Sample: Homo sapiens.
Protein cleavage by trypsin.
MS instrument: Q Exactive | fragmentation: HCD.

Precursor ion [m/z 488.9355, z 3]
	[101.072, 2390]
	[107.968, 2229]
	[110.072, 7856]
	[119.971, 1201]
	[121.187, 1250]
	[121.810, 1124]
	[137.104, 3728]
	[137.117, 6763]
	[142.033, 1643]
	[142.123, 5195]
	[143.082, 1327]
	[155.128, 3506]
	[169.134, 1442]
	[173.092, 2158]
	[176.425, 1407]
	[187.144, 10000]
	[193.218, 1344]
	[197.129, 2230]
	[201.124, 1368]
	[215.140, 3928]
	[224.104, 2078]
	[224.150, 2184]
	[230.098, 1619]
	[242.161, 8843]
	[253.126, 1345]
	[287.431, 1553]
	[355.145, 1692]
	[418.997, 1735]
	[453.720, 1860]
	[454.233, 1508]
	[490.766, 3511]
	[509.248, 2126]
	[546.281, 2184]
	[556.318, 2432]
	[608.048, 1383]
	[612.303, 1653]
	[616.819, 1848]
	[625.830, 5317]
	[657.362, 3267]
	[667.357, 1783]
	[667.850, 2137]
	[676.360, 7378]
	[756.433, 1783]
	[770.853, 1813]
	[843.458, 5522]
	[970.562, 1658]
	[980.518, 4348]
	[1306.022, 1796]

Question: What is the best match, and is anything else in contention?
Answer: ITAAQHSVTGSAVSK[+8.0142]
Confidence: almost certain

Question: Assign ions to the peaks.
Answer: 187.144 a2 | 242.161 y2 | 110.072 imm(H) | 676.360 y14(2+) | 137.117 y1-18 | 843.458 y9 | 625.830 y13(2+) | 980.518 y10 | 215.140 b2 | 490.766 y10(2+) | 155.128 y1 | 657.362 y7 | 556.318 y6 | 101.072 imm(Q) | 197.129 b2-18 | 224.150 y2-18 | 546.281 y11-17(2+) | 173.092 int TA | 667.850 y14-17(2+) | 616.819 y13-18(2+) | 667.357 y14-18(2+) | 756.433 y8 | 201.124 int VT | 143.082 int AA

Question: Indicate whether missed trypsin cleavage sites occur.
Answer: None were missed.

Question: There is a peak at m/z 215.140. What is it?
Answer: That peak, m/z 215.140, is b2: the first 2 residues (IT), charge 1+.